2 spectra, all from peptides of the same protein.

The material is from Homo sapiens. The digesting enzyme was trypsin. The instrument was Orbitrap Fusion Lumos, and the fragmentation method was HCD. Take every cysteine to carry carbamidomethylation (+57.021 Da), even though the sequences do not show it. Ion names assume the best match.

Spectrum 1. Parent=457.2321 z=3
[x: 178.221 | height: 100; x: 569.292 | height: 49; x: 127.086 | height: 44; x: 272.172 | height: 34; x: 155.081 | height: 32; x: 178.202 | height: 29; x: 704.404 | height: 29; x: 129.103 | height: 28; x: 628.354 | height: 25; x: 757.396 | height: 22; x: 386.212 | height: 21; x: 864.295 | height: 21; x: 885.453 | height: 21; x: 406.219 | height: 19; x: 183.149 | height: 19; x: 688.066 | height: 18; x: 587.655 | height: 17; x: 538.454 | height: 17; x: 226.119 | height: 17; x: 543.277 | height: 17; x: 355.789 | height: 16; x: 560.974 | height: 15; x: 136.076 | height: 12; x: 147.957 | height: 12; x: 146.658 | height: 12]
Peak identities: 127.086 is a2, 272.172 is y2, 155.081 is b2, 628.354 is y4, 757.396 is y5, 386.212 is y3, 885.453 is y6, 226.119 is b3
Match: GPAASTQEK(gg)NPR - 0.99

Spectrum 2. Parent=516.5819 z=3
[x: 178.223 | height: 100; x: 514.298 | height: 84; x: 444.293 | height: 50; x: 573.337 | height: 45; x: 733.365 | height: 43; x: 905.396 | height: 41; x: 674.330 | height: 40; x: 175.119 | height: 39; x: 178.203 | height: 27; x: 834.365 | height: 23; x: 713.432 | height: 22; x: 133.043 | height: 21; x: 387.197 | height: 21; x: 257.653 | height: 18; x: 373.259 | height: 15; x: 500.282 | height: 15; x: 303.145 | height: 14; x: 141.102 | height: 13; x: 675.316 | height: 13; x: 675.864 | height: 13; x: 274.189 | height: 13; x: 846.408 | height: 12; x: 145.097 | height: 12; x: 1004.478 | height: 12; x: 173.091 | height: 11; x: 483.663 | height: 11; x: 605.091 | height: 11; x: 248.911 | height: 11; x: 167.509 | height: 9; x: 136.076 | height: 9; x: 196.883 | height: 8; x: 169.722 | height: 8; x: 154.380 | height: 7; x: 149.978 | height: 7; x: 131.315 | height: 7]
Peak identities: 514.298 is y4, 905.396 is y7, 674.330 is y5, 175.119 is y1, 834.365 is y6, 133.043 is imm(C(cam)), 257.653 is y4^2, 145.097 is a2, 173.091 is b2
Match: ATEK(gg)VACCPLER - 0.99

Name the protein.
Condensin complex subunit 1 (NCAPD2, Q15021).

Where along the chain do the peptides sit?
GPAASTQEKNPR (572-583), ATEKVACCPLER (760-771).

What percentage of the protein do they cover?
They cover 2% of the protein, 24 of its 1401 residues.